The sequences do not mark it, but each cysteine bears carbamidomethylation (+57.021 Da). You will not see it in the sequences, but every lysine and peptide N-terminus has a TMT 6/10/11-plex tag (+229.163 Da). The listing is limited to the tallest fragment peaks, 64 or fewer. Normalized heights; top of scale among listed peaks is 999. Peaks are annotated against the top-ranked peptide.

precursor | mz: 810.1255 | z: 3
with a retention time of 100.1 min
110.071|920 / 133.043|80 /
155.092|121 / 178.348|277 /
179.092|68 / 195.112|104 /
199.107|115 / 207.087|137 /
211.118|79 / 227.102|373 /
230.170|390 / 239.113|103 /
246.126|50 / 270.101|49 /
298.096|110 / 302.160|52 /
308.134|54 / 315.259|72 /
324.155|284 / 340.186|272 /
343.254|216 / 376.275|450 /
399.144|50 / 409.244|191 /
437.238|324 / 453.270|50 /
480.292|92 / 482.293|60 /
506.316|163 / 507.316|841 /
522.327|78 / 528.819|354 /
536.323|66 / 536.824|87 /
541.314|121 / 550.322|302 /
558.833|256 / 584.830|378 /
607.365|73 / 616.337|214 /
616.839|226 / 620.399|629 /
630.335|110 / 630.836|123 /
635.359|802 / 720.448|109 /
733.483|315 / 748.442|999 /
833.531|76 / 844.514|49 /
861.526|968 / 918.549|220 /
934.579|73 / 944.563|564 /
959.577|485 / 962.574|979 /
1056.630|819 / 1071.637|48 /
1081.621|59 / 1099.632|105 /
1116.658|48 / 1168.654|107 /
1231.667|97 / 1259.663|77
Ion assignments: 376.275 y1 +K | 507.316 y2 +M | 620.399 y3 +I | 733.483 y4 +I | 959.577 y6 +PE | 480.292 y6 2+ | 1056.630 y7 +P | 528.819 y7 2+ | 343.254 b1 +L | 506.316 b2 +Y | 635.359 b3 +E | 748.442 b4 +L | 861.526 b5 +L | 962.574 b6 +T | 1099.632 b7 +H | 550.322 b7 2+ | 1259.663 b8 +C | 630.335 b8 2+ | 844.514 y5-H2O | 944.563 b6-H2O | 1081.621 b7-H2O | 541.314 b7-H2O 2+ | 315.259 a1 | 607.365 a3 | 720.448 a4 | 833.531 a5 | 934.579 a6 | 1071.637 a7 | 1231.667 a8 | 195.112 int(PP) | 199.107 int(PE-CO) | 211.118 int(TH-CO) | 227.102 int(PE) | 239.113 int(TH) | 270.101 int(HC-CO) | 298.096 int(HC) | 324.155 int(PPE) | 340.186 int(PEI) | 399.144 int(THC) | 437.238 int(IPPE) | 453.270 int(PEII) | 110.071 H immonium | 133.043 C(cam) immonium | 230.170 whole tag | 630.836 b8 2+ 13C
Suggested sequence: LYELLTHCIPPEIIMK (confident)
PTMs: only the fixed ones
Formula: C107[13C]8H188N22[15N]2O28S2
Calculated monoisotopic mass: 2427.3675 Da
Error: -5.3 ppm
Backbone bonds with an ion: 14 of 15
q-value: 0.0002
Precursor neutral mass: 2427.355 Da
Order taken from the database: P11-E12

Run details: The study's record names Homo sapiens and Mus musculus. Sample conditions: material: patient-derived xenograft tumor; clinical group: ER-positive breast cancer; fraction: 05. Digestion: trypsin. Setup: LTQ Orbitrap, HCD.